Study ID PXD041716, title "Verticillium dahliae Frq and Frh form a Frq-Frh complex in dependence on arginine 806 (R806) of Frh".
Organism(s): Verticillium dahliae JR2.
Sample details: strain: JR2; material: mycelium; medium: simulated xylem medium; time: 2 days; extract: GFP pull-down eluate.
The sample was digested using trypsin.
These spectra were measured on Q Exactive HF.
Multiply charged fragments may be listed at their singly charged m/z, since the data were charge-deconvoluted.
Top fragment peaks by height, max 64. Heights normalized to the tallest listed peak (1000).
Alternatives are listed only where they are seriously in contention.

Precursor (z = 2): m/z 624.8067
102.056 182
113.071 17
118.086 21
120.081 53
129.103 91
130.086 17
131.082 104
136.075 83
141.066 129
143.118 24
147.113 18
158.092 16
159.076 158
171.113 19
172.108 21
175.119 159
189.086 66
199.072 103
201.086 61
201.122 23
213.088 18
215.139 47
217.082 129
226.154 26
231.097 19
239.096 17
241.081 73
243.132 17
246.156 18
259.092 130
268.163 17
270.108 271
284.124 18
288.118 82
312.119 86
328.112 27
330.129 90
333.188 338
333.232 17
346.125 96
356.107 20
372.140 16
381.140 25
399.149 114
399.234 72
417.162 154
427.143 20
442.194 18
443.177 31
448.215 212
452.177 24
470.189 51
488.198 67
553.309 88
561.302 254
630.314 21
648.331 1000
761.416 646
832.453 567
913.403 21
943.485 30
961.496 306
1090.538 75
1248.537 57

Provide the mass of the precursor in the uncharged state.
Take the m/z, subtract 1.00728, multiply what remains by 2, and you get 1247.599 Da.

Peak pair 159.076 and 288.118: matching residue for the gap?
The gap equals 129.042 and corresponds to glutamate (E), which has a residue mass of 129.043.

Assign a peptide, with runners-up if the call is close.
ASEEALSLDSAR [almost certain, 99%]

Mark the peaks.
- imm. E, 102.056
- a2, 131.082
- b2-H2O, 141.066
- y1-NH3, 158.092
- b2, 159.076
- y1, 175.119
- int(SE-CO), 189.086
- int(SE-H2O), 199.072
- int(EA), 201.086
- int(LS), 201.122
- int(SE), 217.082
- int(EE-CO), 231.097
- int(EE-H2O), 241.081
- y2, 246.156
- int(EE), 259.092
- b3-H2O, 270.108
- b3, 288.118
- int(EEA-H2O), 312.119
- int(SEE-H2O), 328.112
- int(EEA), 330.129
- y3, 333.188
- int(SEE), 346.125
- b4-H2O, 399.149
- b4, 417.162
- y4, 448.215
- b5-H2O, 470.189
- b5, 488.198
- y5, 561.302
- y6-H2O, 630.314
- y6, 648.331
- y7, 761.416
- y8, 832.453
- y9-H2O, 943.485
- y9, 961.496
- y10, 1090.538

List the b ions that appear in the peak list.
b2, b3, b4 and b5.

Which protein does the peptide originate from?
Importin N-terminal domain-containing protein (VDGE_05382, A0A444RU04), residues 570 to 581 (shared; other genes: 1).